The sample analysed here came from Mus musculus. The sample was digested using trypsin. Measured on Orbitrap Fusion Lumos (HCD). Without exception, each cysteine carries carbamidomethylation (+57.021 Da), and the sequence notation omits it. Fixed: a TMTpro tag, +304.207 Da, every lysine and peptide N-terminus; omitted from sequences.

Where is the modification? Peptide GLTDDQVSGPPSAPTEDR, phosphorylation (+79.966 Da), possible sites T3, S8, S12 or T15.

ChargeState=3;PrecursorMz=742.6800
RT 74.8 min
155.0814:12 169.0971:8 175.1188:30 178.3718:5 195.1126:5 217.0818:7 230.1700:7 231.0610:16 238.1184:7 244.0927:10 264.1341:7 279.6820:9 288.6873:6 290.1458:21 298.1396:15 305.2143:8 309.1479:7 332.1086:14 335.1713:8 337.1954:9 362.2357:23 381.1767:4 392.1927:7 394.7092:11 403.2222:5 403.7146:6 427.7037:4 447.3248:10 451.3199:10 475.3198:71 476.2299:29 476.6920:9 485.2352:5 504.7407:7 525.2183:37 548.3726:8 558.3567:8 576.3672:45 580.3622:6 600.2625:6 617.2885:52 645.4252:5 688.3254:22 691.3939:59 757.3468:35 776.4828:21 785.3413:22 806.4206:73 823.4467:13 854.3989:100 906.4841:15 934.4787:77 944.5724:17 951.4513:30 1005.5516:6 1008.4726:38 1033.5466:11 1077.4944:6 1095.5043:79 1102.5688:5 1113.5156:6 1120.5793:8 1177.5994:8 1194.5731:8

Modification at S12 explains y5^2 at 309.1479, y5 at 617.2885 and y6 at 688.3254; modification at T15 does not. Localization to S12 is in line with y8^2 at 476.6920, y9^2 at 525.2183 and b8 at 1120.5793; localization to S8 is not. There is a fit between b4 at 691.3939, b5 at 806.4206 and b6 at 934.4787 and S12, and none between b4 at 691.3939, b5 at 806.4206 and b6 at 934.4787 and T3. The modified site is S12, giving GLTDDQVSGPPS(ph)APTEDR.

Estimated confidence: confident, 99%
Assignments: int GP (155.0814), int AP (169.0971), y1 (175.1188), int PP (195.1126), int TD (217.0818), int DD (231.0610), int DQ (244.0927), y2 (290.1458), whole tag (305.2143), y5^2 (309.1479), int TDD (332.1086), b1 (362.2357), y8-H3PO4^2 (427.7037), a2 (447.3248), b2 (475.3198), y9-H3PO4^2 (476.2299), y8^2 (476.6920), y10-H3PO4^2 (504.7407), y9^2 (525.2183), a3 (548.3726), b3-H2O (558.3567), b3 (576.3672), y5-NH3 (600.2625), y5 (617.2885), y6 (688.3254), b4 (691.3939), y7-H3PO4 (757.3468), b5 (806.4206), y8-H3PO4 (854.3989), a6 (906.4841), b6 (934.4787), y9-H3PO4 (951.4513), a7 (1005.5516), y10-H3PO4 (1008.4726), b7 (1033.5466), y11-H3PO4 (1095.5043), b8-H2O (1102.5688), precursor^2 (1113.5156), b8 (1120.5793), b9 (1177.5994), y12-H3PO4 (1194.5731)